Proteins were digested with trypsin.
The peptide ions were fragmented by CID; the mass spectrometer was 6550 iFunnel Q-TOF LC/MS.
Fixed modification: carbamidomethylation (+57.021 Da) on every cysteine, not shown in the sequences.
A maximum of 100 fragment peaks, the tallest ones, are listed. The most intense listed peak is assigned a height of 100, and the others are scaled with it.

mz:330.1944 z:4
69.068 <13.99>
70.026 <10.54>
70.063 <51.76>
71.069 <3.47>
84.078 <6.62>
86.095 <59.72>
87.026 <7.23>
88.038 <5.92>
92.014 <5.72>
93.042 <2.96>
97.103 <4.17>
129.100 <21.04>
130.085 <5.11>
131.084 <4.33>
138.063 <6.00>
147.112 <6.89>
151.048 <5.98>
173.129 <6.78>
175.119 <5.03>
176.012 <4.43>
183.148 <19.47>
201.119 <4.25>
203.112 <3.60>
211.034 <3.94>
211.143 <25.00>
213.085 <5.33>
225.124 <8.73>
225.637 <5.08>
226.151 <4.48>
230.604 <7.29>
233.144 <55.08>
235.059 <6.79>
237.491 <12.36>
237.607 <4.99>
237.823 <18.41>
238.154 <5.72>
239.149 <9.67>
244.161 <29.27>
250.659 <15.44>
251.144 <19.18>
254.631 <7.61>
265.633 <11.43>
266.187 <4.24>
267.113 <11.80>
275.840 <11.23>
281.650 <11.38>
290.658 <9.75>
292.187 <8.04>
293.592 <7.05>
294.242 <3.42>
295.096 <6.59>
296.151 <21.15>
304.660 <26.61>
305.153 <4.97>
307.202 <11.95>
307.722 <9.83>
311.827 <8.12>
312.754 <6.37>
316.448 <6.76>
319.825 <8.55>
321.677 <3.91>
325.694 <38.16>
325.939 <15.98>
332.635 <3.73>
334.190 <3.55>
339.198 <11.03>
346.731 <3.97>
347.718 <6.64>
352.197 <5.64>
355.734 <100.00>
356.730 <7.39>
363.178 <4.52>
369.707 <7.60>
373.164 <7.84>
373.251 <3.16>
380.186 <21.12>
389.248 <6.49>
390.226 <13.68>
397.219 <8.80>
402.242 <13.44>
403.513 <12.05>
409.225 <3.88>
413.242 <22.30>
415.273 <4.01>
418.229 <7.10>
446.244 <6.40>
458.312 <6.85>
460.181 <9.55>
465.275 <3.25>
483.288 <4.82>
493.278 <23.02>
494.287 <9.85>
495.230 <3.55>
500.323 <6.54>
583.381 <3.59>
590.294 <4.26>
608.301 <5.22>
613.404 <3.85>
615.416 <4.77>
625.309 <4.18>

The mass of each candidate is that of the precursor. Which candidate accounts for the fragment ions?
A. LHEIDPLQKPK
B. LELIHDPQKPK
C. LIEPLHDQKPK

Choice A (LHEIDPLQKPK).

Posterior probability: 0.99
Explained peaks: y1+ (147.11), y2+ (244.16), y4+ (500.32), y4++ (250.66), y5+ (613.40), y5++ (307.20), y6++ (355.73), y6+++ (237.49), y7++ (413.24), b3+ (380.19), b4+ (493.28), b5+ (608.30), b5++ (304.66), y1-NH3+ (130.09), y4-NH3+ (483.29), b2-H2O+ (233.14), b5-H2O+ (590.29), a3+ (352.20), precursor-H2O++++ (325.69), precursor-NH3++++ (325.94), int PL-CO (183.15), int PL (211.14), int DP (213.09), int PLQ (339.20), P immonium (70.06), L/I immonium (86.10), D immonium (88.04)